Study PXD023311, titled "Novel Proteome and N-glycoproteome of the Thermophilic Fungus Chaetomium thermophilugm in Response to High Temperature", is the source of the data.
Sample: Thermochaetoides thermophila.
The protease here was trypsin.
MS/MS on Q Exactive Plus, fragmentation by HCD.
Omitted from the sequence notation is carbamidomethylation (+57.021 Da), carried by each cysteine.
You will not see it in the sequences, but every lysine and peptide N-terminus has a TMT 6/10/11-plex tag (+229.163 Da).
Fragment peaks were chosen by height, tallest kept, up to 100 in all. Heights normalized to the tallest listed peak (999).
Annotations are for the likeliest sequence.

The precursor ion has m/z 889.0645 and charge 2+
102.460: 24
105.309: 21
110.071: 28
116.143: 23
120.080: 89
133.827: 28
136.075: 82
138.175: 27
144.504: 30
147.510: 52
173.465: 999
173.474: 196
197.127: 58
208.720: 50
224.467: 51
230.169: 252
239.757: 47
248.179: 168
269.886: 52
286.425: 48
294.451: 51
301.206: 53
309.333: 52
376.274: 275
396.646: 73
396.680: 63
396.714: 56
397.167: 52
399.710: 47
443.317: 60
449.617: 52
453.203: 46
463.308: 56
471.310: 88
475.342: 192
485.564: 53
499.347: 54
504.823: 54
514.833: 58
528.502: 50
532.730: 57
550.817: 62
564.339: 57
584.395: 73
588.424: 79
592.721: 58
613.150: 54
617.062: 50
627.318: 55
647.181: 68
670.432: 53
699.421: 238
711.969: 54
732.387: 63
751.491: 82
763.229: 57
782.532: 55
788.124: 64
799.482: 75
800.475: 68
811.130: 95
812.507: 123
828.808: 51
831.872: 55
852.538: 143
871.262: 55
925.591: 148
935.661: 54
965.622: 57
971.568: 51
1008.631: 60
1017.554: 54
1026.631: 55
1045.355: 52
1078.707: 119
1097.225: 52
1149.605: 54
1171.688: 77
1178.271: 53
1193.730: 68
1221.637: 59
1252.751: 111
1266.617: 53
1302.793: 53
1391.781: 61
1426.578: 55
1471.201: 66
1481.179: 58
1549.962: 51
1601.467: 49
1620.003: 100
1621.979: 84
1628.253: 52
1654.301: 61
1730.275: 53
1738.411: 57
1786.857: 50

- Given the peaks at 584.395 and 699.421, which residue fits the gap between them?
  The step is 115.026; aspartate (D) has residue mass 115.027 and matches it.

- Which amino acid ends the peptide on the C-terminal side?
  K (lysine).

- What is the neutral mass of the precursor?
  The value is 1776.114 Da, the product of (m/z − 1.00728) and 2.

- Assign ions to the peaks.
  imm Y = 136.075; whole tag = 230.169; b1 = 301.206; y1 = 376.274; a3 = 443.317; b3 = 471.310; y2 = 475.342; b4 = 584.395; y3 = 588.424; b5 = 699.421; y4 = 751.491; b6 = 812.507; y5 = 852.538; b7 = 925.591; y6 = 965.622; b8-H2O = 1008.631; b8 = 1026.631; y7 = 1078.707; b9-H2O = 1171.688; y8 = 1193.730; b10 = 1302.793

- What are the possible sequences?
  AGLIDLLTYIVK (secure)

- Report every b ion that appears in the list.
  b1, b3, b4, b5, b6, b7, b8 and b10.

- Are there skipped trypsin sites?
  Missed cleavages: none.